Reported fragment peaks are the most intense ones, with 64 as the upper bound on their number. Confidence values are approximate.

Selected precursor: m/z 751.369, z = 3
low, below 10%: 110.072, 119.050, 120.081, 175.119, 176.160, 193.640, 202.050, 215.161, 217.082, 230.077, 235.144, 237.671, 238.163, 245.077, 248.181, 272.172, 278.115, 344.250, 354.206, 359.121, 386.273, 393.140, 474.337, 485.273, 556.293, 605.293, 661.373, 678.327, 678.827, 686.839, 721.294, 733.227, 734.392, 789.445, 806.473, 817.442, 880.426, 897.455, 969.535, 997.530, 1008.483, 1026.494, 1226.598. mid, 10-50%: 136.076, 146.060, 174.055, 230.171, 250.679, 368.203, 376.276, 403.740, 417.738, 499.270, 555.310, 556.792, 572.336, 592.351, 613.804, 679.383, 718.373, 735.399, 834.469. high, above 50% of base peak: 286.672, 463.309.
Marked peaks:
136.076 Y immonium
193.640 b1++
217.082 int. SE
230.077 int. ND
230.171 intact tag
245.077 int. DE
278.115 int. YN
286.672 b3++
359.121 int. NDE
368.203 b4++
376.276 y1
386.273 b1
393.140 int. YND
417.738 b5++
463.309 y2
499.270 b6++
555.310 b3-NH3
556.293 b7++
572.336 b3
592.351 y3
605.293 b8-NH3++
613.804 b8++
661.373 y4-H2O
678.327 b9++
678.827 b9++ M+1
679.383 y4
718.373 b4-NH3
735.399 b4
806.473 a5
817.442 b5-NH3
834.469 b5
880.426 y5-NH3
897.455 y5
969.535 a6
997.530 b6
1008.483 y6-H2O
1026.494 y6
1226.598 b8
Leading candidate: [TMT6plex]-RADYVYNDEW[Dioxidation]SESK[TMT6plex]
ID confidence: probable, 90%
PTMs: a TMT 6/10/11-plex tag on the N-terminus, dioxidation on W10 and a TMT 6/10/11-plex tag on K14; Elemental formula: C93[13C]8H148N22[15N]2O34; Calculated monoisotopic mass: 2251.0799 Da; Share of listed intensity explained: 78%; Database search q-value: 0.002; Protein match: Isoform 3 of Titin (Ttn, A2ASS6-3); Location: 3626-3639; Order not shown by the fragments: A2-D3

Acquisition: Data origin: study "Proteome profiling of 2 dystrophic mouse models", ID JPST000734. Sample origin: Mus musculus. The sample: strain: C57BL/6 background; material: tibialis anterior muscle; health: mixed: healthy and Duchenne muscular dystrophy models; time: 80 weeks of age; multiplexed genotypes: wild type, mdx, mdx52 (3 mice each); fraction: IEF fraction 39. The proteins underwent trypsin digestion. For these measurements the instrument was Q Exactive and fragmentation was done by HCD.